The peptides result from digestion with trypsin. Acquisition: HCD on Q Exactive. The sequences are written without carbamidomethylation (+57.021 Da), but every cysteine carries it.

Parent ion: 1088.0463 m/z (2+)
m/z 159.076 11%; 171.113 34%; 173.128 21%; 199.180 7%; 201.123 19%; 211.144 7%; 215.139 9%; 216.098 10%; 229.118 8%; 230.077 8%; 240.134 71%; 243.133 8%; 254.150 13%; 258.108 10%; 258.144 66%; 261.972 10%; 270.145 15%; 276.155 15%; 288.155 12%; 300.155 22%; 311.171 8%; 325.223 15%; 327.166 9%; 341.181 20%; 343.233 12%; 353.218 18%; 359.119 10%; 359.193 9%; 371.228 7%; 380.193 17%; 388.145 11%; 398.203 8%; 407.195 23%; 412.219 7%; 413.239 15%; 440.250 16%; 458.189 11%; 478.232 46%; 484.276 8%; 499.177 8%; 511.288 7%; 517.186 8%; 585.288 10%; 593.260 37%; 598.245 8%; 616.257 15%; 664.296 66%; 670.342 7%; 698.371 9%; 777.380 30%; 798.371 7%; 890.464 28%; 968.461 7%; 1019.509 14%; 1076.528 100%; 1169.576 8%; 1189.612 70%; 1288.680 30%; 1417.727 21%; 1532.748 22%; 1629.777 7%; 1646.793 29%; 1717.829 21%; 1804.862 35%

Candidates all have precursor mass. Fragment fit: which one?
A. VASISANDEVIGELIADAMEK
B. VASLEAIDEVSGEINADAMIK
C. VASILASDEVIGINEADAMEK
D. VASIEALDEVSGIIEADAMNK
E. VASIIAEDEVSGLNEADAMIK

The answer is VASISANDEVIGELIADAMEK, option A. b and y ions that find a matching peak: 19 for A, 4 for B, 9 for C, 4 for D and 5 for E.

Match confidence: 0.99
Fragment annotation:
int. AS: 159.08
b2: 171.11
int. SI-CO: 173.13
int. SI: 201.12
int. EL-CO: 215.14
int. EV: 229.12
int. ND: 230.08
b3-H2O: 240.13
int. EL: 243.13
int. ADA: 258.11
b3: 258.14
int. SIS-H2O: 270.15
y2: 276.16
int. SIS: 288.16
int. IGE: 300.16
a4: 343.23
b4-H2O: 353.22
int. NDE: 359.12
int. ASIS: 359.19
b4: 371.23
int. SAND: 388.15
y3: 407.20
int. IGEL: 413.24
b5-H2O: 440.25
int. NDEV: 458.19
y4: 478.23
b6-H2O: 511.29
y5: 593.26
y6: 664.30
y7: 777.38
y8: 890.46
b10-H2O: 968.46
y9: 1019.51
y10: 1076.53
y11: 1189.61
y12: 1288.68
y13: 1417.73
y14: 1532.75
y15-NH3: 1629.78
y15: 1646.79
y16: 1717.83
y17: 1804.86